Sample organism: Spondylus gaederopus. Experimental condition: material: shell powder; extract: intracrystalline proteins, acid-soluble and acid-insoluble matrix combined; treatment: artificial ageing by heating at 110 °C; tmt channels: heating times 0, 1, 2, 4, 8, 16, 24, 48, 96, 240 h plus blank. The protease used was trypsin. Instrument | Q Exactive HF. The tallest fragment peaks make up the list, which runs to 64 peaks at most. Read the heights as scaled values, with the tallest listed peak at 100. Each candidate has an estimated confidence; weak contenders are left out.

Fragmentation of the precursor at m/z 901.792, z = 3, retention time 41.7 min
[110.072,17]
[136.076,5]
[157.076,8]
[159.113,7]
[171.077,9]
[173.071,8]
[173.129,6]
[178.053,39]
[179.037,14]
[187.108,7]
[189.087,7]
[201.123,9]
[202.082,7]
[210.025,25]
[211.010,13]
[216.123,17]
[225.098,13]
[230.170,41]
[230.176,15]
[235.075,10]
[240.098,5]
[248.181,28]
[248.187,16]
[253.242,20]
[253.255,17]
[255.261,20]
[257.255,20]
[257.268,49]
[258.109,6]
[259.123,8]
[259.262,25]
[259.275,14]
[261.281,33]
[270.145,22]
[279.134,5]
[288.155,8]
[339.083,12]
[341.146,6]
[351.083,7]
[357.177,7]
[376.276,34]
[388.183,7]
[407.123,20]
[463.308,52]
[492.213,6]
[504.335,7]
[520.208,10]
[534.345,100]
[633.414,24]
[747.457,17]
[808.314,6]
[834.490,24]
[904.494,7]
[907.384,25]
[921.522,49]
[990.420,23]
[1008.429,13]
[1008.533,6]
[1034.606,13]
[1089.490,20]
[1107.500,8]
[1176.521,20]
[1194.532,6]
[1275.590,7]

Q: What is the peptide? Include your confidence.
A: M(ox)SGDLSSNVTVSVTSSTISSNVASK(tmt) (99%)

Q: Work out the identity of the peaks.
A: 159.11 -> internal VS-CO, 171.08 -> b2-CH4SO, 173.13 -> internal LS-CO, 187.11 -> internal VS, 189.09 -> internal TS, 201.12 -> internal LS, 202.08 -> internal SN, 230.17 -> cleaved tag, 235.08 -> b2, 270.15 -> internal LSS-H2O, 288.16 -> internal LSS, 376.28 -> y1, 388.18 -> internal SSNV, 407.12 -> b4, 463.31 -> y2, 492.21 -> a5, 520.21 -> b5, 534.35 -> y3, 633.41 -> y4, 747.46 -> y5, 808.31 -> b8, 834.49 -> y6, 904.49 -> y7-NH3, 907.38 -> b9, 921.52 -> y7, 990.42 -> b10-H2O, 1008.43 -> b10, 1034.61 -> y8, 1089.49 -> b11-H2O, 1107.50 -> b11, 1176.52 -> b12-H2O, 1194.53 -> b12, 1275.59 -> b13-H2O

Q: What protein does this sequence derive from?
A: Keratin, type II cytoskeletal 2 epidermal (KRT2, P35908, Homo sapiens), residues 491 to 515.